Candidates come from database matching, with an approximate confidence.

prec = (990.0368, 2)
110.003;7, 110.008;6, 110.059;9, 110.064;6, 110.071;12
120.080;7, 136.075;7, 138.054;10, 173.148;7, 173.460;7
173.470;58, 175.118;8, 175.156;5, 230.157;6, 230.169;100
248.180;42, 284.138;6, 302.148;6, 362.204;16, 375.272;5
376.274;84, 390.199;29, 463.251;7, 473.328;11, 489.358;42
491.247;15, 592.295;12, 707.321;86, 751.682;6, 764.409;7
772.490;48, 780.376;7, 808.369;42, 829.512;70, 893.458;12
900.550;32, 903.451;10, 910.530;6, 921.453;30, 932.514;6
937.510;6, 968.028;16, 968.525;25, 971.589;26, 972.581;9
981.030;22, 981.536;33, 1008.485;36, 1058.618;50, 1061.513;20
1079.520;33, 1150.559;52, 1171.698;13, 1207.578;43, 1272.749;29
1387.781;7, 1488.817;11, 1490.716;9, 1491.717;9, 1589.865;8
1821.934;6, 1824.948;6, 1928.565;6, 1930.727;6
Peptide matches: {"[TMT6plex]-C[Carbamidomethyl]TTDTISAAGPWLK[TMT6plex]": "99%"}
Mods: a TMT 6/10/11-plex tag on the N-terminus, carbamidomethylation on C1 and a TMT 6/10/11-plex tag on K14
Precursor mass error: -0.5 ppm
Explained intensity: 76%
Protein: Aconitate hydratase, mitochondrial (CTHT_0062780, G0SE79)
Neutral mass: 1978.059 Da
Residues the ladder does not order: P11-W12
Fragment ions:
110.003;7 (n/a), 110.008;6 (n/a), 110.059;9 (n/a), 110.064;6 (n/a), 110.071;12 (n/a)
120.080;7 (n/a), 136.075;7 (n/a), 138.054;10 (n/a), 173.148;7 (n/a), 173.460;7 (n/a)
173.470;58 (n/a), 175.118;8 (n/a), 175.156;5 (n/a), 230.157;6 (n/a), 230.169;100 (whole tag)
248.180;42 (n/a), 284.138;6 (PW internal), 302.148;6 (n/a), 362.204;16 (a1), 375.272;5 (n/a)
376.274;84 (y1), 390.199;29 (b1), 463.251;7 (a2), 473.328;11 (n/a), 489.358;42 (y2)
491.247;15 (b2), 592.295;12 (b3), 707.321;86 (b4), 751.682;6 (n/a), 764.409;7 (n/a)
772.490;48 (y4), 780.376;7 (a5), 808.369;42 (b5), 829.512;70 (y5), 893.458;12 (a6)
900.550;32 (y6), 903.451;10 (b6-H2O), 910.530;6 (n/a), 921.453;30 (b6), 932.514;6 (n/a)
937.510;6 (n/a), 968.028;16 (n/a), 968.525;25 (n/a), 971.589;26 (y7), 972.581;9 (n/a)
981.030;22 (precursor-H2O^2), 981.536;33 (precursor-H2O^2 13C), 1008.485;36 (b7), 1058.618;50 (y8), 1061.513;20 (b8-H2O)
1079.520;33 (b8), 1150.559;52 (b9), 1171.698;13 (y9), 1207.578;43 (b10), 1272.749;29 (y10)
1387.781;7 (y11), 1488.817;11 (y12), 1490.716;9 (b12), 1491.717;9 (b12 13C), 1589.865;8 (y13)
1821.934;6 (n/a), 1824.948;6 (n/a), 1928.565;6 (n/a), 1930.727;6 (n/a)

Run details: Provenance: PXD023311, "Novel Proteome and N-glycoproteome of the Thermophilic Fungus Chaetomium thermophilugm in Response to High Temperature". Source organism: Thermochaetoides thermophila. Experimental condition: strain: CGMCC 3.17990; material: mycelium; medium: CCM medium; time: 3 days growth; temperature: 30, 50 and 55 °C mixed in one TMT set; fraction: 12. For digestion, trypsin was used. Precursors were fragmented using HCD; instrument: Q Exactive Plus.